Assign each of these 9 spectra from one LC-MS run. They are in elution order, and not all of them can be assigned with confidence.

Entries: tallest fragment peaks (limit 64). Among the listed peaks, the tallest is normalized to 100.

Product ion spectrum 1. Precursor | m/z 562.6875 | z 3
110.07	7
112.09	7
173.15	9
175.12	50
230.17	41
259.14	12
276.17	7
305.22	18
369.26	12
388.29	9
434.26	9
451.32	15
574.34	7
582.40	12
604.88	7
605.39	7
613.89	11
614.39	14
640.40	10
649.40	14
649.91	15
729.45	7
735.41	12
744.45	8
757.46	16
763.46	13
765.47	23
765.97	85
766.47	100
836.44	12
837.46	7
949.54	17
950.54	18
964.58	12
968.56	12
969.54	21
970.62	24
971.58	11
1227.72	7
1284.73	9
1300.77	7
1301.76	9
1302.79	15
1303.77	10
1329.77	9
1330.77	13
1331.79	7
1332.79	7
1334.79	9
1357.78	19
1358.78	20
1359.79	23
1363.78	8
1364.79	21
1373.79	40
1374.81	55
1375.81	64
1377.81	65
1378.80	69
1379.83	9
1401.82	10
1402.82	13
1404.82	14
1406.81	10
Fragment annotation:
m/z 175.12: y1
m/z 276.17: y2
m/z 735.41: y7
m/z 836.44: y8
m/z 949.54: y9
m/z 369.26: b1²⁺
m/z 613.89: b6²⁺
m/z 649.40: b7²⁺
m/z 259.14: y2-NH3
m/z 604.88: b6-H2O²⁺
m/z 640.40: b7-H2O²⁺
m/z 112.09: immonium R-NH3
m/z 305.22: cleaved tag
m/z 614.39: b6²⁺ isotope
Peptide call: [TMTpro]-K[TMTpro]LTSTSAITR (very likely, 90%)
Modifications: a TMTpro tag on the N-terminus and a TMTpro tag on K1 | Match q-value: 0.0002 | Taxon: Mus musculus

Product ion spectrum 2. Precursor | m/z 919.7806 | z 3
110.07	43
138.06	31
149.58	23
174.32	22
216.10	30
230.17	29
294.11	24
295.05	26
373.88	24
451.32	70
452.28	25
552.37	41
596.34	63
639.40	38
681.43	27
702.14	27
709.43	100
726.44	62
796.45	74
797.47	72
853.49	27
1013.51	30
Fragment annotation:
m/z 451.32: y1
m/z 552.37: y2
m/z 639.40: y3
m/z 726.44: y4
m/z 797.47: y5
m/z 452.28: b1
m/z 596.34: b3
m/z 709.43: b4
m/z 796.45: b5
m/z 853.49: b6
m/z 1013.51: b7
m/z 681.43: a4
m/z 216.10: int. SQ
Peptide call: [TMTpro]-FSGISGC[Carbamidomethyl]SDGASQEEGSASSTK[TMTpro] (near certain, 99%)
Modifications: a TMTpro tag on the N-terminus, carbamidomethylation on C7 and a TMTpro tag on K22 | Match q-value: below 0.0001 | Taxon: Mus musculus

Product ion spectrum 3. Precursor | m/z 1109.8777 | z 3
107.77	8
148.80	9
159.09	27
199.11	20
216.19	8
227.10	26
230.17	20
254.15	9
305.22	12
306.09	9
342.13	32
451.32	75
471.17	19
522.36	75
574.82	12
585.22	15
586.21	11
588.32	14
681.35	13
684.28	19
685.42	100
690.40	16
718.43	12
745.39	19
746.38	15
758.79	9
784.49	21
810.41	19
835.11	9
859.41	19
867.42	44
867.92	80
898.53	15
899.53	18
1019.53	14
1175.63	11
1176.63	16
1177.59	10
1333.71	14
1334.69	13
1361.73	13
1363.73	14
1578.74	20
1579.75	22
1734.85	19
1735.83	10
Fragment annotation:
m/z 451.32: y1
m/z 522.36: y2
m/z 685.42: y3
m/z 784.49: y4
m/z 898.53: y5
m/z 718.43: b3
m/z 1175.63: b7
m/z 588.32: b7²⁺
m/z 1361.73: b8
m/z 681.35: b8²⁺
m/z 745.39: b9²⁺
m/z 867.42: b11²⁺
m/z 1333.71: a8
m/z 199.11: int. PT
m/z 227.10: int. EP
m/z 342.13: int. EDP
m/z 585.22: int. PEDEN
m/z 684.28: int. PEDENV
m/z 159.09: immonium W
m/z 305.22: cleaved tag
m/z 867.92: b11²⁺ isotope
m/z 1176.63: b7 isotope
Peptide call: [TMTpro]-QREPTMQWQEDPEPEDENVYAK[TMTpro] (very likely, 90%)
Modifications: a TMTpro tag on the N-terminus and a TMTpro tag on K22 | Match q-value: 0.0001 | Taxon: Mus musculus

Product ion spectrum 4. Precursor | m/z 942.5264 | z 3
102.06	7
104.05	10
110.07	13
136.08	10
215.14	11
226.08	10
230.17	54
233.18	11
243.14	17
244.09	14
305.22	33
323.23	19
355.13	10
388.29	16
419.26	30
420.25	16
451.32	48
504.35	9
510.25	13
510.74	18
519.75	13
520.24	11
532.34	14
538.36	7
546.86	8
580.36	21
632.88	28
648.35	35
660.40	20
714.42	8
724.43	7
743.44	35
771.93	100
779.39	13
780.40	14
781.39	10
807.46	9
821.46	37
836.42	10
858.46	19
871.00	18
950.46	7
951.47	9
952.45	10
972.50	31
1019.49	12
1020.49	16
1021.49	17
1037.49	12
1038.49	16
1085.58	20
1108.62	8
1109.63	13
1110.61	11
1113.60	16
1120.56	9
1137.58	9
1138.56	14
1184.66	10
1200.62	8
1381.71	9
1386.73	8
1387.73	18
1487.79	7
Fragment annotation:
m/z 451.32: y1
m/z 580.36: y2
m/z 743.44: y3
m/z 858.46: y4
m/z 972.50: y5
m/z 1085.58: y6
m/z 1184.66: y7
m/z 419.26: b1
m/z 532.34: b2
m/z 660.40: b3
m/z 546.86: b4²⁺
m/z 632.88: b6²⁺
m/z 714.42: b7²⁺
m/z 771.93: b8²⁺
m/z 821.46: b9²⁺
m/z 871.00: b10²⁺
m/z 504.35: a2
m/z 102.06: immonium E
m/z 136.08: immonium Y
m/z 305.22: cleaved tag
Peptide call: [TMTpro]-NIQK[TMTpro]GDYDVVINDYEK[TMTpro] (near certain, 99%)
Modifications: a TMTpro tag on the N-terminus, a TMTpro tag on K4 and a TMTpro tag on K16 | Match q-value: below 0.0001 | Taxon: Mus musculus

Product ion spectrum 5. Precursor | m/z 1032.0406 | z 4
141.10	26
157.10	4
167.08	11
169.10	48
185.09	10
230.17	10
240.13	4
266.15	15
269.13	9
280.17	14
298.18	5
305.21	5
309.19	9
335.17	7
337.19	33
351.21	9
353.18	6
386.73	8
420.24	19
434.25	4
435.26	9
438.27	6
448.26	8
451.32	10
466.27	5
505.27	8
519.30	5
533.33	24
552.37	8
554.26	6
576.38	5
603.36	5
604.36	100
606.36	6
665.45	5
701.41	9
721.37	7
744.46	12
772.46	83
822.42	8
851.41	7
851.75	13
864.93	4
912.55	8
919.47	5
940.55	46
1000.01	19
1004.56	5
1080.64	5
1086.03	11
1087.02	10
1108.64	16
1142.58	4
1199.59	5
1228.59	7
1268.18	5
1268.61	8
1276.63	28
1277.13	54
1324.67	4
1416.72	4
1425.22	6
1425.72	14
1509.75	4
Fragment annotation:
m/z 451.32: y1
m/z 552.37: y2
m/z 665.45: y3
m/z 1324.67: y9
m/z 1000.01: y15²⁺
m/z 1086.03: y17²⁺
m/z 1142.58: y18²⁺
m/z 1199.59: y19²⁺
m/z 1276.63: y21²⁺
m/z 851.41: y21³⁺
m/z 1425.22: y24²⁺
m/z 420.24: b1
m/z 533.33: b2
m/z 604.36: b3
m/z 701.41: b4
m/z 772.46: b5
m/z 940.55: b7
m/z 1108.64: b9
m/z 1416.72: y24-NH3²⁺
m/z 576.38: a3
m/z 744.46: a5
m/z 912.55: a7
m/z 1080.64: a9
m/z 141.10: int. AP-CO
m/z 157.10: int. PS-CO
m/z 167.08: int. PS-H2O
m/z 169.10: int. AP
m/z 185.09: int. PS
m/z 240.13: int. APA
m/z 266.15: int. PAP
m/z 269.13: int. PGN
m/z 280.17: int. PSL-H2O
m/z 298.18: int. PSL
m/z 337.19: int. APAP
m/z 353.18: int. PAPS
m/z 466.27: int. PAPSL
m/z 554.26: int. PGNLGD
m/z 305.21: cleaved tag
m/z 851.75: y21³⁺ isotope
m/z 1277.13: y21²⁺ isotope
m/z 1425.72: y24²⁺ isotope
Peptide call: [TMTpro]-DLAPAPAPAPAPSLPGNLGDGTLSC[Carbamidomethyl]RPEC[Carbamidomethyl]SGELTK[TMTpro] (near certain, 99%)
Modifications: a TMTpro tag on the N-terminus, carbamidomethylation on C25, carbamidomethylation on C29 and a TMTpro tag on K35 | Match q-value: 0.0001 | Taxon: Mus musculus

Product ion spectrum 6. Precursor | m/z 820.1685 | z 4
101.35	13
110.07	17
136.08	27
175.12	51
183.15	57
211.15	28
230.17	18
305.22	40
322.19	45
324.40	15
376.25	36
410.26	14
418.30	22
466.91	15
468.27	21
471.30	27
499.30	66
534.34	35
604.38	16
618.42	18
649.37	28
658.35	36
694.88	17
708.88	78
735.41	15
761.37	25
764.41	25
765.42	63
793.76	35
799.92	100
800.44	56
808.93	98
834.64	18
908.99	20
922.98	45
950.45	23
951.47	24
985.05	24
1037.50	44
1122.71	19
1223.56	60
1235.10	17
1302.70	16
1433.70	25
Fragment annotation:
m/z 175.12: y1
m/z 534.34: y4
m/z 649.37: y5
m/z 764.41: y6
m/z 950.45: y8
m/z 1037.50: y9
m/z 1223.56: y11
m/z 1433.70: y13
m/z 376.25: b1
m/z 658.35: b11²⁺
m/z 708.88: b12²⁺
m/z 765.42: b13²⁺
m/z 808.93: b14²⁺
m/z 922.98: b16²⁺
m/z 799.92: b14-H2O²⁺
m/z 800.44: b14-NH3²⁺
m/z 183.15: int. PL-CO
m/z 211.15: int. PL
m/z 305.22: cleaved tag
Peptide call: [TMTpro]-APSERPGTSAGTLSPMPLGESGEDDVFLR (very likely, 90%)
Modifications: a TMTpro tag on the N-terminus | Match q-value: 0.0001 | Taxon: Mus musculus

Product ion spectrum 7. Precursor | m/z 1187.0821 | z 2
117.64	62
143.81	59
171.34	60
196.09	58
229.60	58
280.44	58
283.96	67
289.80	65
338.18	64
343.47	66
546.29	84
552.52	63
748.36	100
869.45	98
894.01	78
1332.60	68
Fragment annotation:
m/z 546.29: y4
m/z 748.36: y6
m/z 1332.60: y11
m/z 869.45: b5
Peptide call: [TMTpro]-SC[Carbamidomethyl]GLFTAPFPQDSDELER (toss-up, 60%)

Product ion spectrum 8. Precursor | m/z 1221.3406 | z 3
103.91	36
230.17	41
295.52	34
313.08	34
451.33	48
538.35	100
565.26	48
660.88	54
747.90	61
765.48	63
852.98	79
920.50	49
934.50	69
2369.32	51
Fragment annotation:
m/z 451.33: y1
m/z 538.35: y2
m/z 765.48: y4
m/z 660.88: b6²⁺
m/z 747.90: b8²⁺
m/z 852.98: b10²⁺
m/z 934.50: b11²⁺
Peptide call: [TMTpro]-EQNK[TMTpro]PDSSPLYIQNPFETSLNISK[TMTpro] (very likely, 90%)
Modifications: a TMTpro tag on the N-terminus, a TMTpro tag on K4 and a TMTpro tag on K24 | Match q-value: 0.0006 | Taxon: Mus musculus

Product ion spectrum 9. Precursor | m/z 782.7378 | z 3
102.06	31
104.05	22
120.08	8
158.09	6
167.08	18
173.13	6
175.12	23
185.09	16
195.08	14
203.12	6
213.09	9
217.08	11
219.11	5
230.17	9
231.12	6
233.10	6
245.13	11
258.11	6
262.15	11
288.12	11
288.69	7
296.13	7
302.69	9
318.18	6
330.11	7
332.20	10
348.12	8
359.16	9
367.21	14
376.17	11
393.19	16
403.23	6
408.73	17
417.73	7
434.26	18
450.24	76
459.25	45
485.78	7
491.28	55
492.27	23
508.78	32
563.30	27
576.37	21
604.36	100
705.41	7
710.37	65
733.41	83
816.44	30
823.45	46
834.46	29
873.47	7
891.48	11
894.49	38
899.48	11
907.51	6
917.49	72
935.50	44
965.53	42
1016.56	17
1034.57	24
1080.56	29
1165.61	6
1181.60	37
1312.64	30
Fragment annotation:
m/z 175.12: y1
m/z 262.15: y2
m/z 393.19: y3
m/z 492.27: y4
m/z 563.30: y5
m/z 710.37: y6
m/z 823.45: y7
m/z 894.49: y8
m/z 965.53: y9
m/z 1080.56: y10
m/z 1181.60: y11
m/z 1312.64: y12
m/z 434.26: b1
m/z 491.28: b2
m/z 604.36: b3
m/z 733.41: b4
m/z 834.46: b5
m/z 935.50: b6
m/z 1034.57: b7
m/z 1165.61: b8
m/z 158.09: y1-NH3
m/z 245.13: y2-NH3
m/z 376.17: y3-NH3
m/z 403.23: y7-H2O²⁺
m/z 816.44: b5-H2O
m/z 917.49: b6-H2O
m/z 1016.56: b7-H2O
m/z 576.37: a3
m/z 705.41: a4
m/z 907.51: a6
m/z 203.12: int. VM-CO
m/z 217.08: int. TD
m/z 219.11: int. FA
m/z 231.12: int. VM
m/z 233.10: int. MT
m/z 258.11: int. DAA
m/z 288.12: int. TDA
m/z 318.18: int. FAV
m/z 330.11: int. MTD-H2O
m/z 332.20: int. AIF
m/z 348.12: int. MTD
m/z 359.16: int. TDAA
m/z 102.06: immonium E
m/z 104.05: immonium M
m/z 120.08: immonium F
Peptide call: [TMTpro]-EGIETTVMTDAAIFAVMSR (very likely, 90%)
Modifications: a TMTpro tag on the N-terminus | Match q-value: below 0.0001 | Taxon: Mus musculus

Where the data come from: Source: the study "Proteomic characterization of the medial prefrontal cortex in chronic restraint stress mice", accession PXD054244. Species sampled: Mus musculus. The sample: material: medial prefrontal cortex. Protein cleavage by trypsin. The mass spectrometer was Orbitrap Fusion Lumos.